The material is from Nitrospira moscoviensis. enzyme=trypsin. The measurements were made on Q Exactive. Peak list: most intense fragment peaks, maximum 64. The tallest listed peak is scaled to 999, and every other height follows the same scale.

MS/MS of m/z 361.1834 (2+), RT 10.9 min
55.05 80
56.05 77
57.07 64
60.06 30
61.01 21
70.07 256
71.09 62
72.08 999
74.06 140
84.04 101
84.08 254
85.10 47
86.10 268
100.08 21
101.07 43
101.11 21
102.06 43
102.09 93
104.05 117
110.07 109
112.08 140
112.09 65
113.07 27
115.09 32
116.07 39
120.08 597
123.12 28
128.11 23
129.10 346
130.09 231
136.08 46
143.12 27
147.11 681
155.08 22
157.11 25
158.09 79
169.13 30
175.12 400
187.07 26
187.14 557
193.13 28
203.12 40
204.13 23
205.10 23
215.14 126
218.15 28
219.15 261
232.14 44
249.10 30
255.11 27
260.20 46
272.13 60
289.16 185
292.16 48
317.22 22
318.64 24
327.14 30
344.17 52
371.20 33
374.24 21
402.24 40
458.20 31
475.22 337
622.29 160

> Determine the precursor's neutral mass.
Subtract 1.00728 from the m/z and multiply the result by 2: 720.352 Da.

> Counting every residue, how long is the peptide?
It has 7 residues.

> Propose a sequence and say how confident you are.
VFGDAGR
Confidence in the match: 0.90

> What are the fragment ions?
72.08 immonium V | 112.09 immonium R-NH3 | 120.08 immonium F | 157.11 y1-H2O | 158.09 y1-NH3 | 175.12 y1 | 219.15 a2 | 232.14 y2 | 458.20 y5-NH3 | 475.22 y5 | 622.29 y6